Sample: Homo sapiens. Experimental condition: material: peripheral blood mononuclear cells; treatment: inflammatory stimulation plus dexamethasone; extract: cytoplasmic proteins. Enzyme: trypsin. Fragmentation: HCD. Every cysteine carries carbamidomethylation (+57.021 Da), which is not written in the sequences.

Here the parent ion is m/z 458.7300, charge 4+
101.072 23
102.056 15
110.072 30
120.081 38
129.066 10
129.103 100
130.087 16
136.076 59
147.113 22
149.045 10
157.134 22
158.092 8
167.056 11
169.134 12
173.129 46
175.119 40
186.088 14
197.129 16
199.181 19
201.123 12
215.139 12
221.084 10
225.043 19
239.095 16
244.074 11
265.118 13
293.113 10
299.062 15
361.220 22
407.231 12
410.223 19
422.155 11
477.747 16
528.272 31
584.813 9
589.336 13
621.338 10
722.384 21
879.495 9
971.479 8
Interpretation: YEELQ[Deamidated]ITAGRHGDSVR
Probability: 65%
Also possible: YEELQITAGRHGDSVR selected as M+1 - 25%
Either deamidation, or the instrument picked a heavier isotope.
Protein: Keratin, type II cytoskeletal 1 (KRT1, P04264); Protein's organism: Homo sapiens; Measured neutral mass: 1830.891 Da
Ion assignments (top candidate): 102.056: immonium E, 110.072: immonium H, 136.076: immonium Y, 158.092: y1-NH3, 175.119: y1, 265.118: a2, 293.113: b2, 361.220: y3, 422.155: b3, 477.747: y9²⁺, 528.272: y10²⁺, 584.813: y11²⁺